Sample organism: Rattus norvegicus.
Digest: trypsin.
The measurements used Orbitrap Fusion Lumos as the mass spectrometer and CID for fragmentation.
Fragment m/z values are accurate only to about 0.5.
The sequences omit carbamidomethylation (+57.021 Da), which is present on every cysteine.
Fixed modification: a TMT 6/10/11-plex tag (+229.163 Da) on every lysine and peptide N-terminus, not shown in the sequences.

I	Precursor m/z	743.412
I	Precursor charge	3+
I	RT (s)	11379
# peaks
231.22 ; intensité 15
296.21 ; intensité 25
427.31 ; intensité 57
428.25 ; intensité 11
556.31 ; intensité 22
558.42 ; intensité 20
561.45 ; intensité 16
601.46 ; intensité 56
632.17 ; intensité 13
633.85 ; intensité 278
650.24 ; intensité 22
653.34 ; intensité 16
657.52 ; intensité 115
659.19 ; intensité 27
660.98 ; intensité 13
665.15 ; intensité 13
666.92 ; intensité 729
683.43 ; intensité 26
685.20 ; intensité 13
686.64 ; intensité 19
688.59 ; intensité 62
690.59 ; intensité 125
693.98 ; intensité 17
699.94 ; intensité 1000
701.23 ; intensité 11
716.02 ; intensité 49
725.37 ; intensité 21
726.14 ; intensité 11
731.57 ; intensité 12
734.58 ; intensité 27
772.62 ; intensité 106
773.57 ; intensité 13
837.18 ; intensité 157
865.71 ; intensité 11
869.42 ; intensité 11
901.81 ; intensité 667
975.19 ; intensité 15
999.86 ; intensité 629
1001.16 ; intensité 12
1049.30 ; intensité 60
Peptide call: AWRHPDEPVLLEEPVVL, probability 99%
Elemental formula: C101[13C]4H163N24[15N]O28
Calculated mass: 2227.2204 Da
Protein match: Aldo-keto reductase family 1 member A1 (Akr1a1, P51635)
Residues: 219-235
Measured neutral mass: 2227.214 Da
Specificity: one end was not made by the enzyme
Residues whose order the peaks leave open: A1-V9
Ions assigned: y4 at 427.31, y4 iso1 at 428.25, y5 at 556.31, b14+++ at 633.85, b9++ at 659.19, b15+++ at 666.92, b16+++ at 699.94, b11++ at 772.62, b12++ at 837.18, b13++ at 901.81, b15++ at 999.86, b16++ at 1049.30